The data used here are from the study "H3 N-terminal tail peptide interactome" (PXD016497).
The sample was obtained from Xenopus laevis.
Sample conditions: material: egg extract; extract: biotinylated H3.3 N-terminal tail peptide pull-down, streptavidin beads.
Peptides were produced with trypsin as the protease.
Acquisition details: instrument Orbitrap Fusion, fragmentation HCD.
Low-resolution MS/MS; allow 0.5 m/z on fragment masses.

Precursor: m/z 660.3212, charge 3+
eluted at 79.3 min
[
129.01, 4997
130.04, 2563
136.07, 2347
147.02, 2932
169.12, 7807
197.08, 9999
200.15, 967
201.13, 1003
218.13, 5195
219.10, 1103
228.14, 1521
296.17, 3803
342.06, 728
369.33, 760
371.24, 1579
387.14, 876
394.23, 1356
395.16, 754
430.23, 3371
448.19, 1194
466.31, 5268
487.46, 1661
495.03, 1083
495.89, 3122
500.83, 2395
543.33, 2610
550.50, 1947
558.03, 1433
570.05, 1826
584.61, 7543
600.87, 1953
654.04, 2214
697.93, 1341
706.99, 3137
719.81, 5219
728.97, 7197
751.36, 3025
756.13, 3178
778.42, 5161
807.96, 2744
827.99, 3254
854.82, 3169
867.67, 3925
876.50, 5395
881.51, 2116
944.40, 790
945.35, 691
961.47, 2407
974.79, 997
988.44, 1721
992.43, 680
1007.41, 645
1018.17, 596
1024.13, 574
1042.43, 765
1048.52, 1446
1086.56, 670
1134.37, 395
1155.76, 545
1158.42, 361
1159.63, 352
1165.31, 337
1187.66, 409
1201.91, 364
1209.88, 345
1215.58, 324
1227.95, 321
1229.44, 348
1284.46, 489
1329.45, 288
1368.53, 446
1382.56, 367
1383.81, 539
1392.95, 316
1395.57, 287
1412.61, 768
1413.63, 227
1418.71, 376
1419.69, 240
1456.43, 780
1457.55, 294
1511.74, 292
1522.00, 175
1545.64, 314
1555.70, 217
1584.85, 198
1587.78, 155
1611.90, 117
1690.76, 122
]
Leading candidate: AGVPVVPGTDSPISCLTEAK with a calcium ion in place of two protons (+37.947 Da); the site is not settled 0.90
Source protein: Pyruvate carboxylase (LOC108715122, A0A1L8GCZ4) | Protein's organism: Xenopus laevis
Ion assignments: 129.01 [b2]; 147.02 [y1]; 200.15 [a3 or y2-H2O]; 201.13 [y2-NH3]; 218.13 [y2]; 228.14 [b3]; 430.23 [y4-H2O]; 448.19 [y4]; 466.31 [b10++]; 500.83 [b11-H2O++]; 543.33 [y5-H2O]; 558.03 [b12++]; 719.81 [y14-H2O++]; 728.97 [y14++]; 751.36 [y7]; 778.42 [b9 or y15++]; 807.96 [b17-H2O++]; 827.99 [y16++]; 876.50 [y17++]; 881.51 [b18++]; 944.40 [y9-NH3]; 961.47 [y9]; 1048.52 [y10]; 1418.71 [b15]; 1419.69 [b15 iso1]; 1555.70 [y15]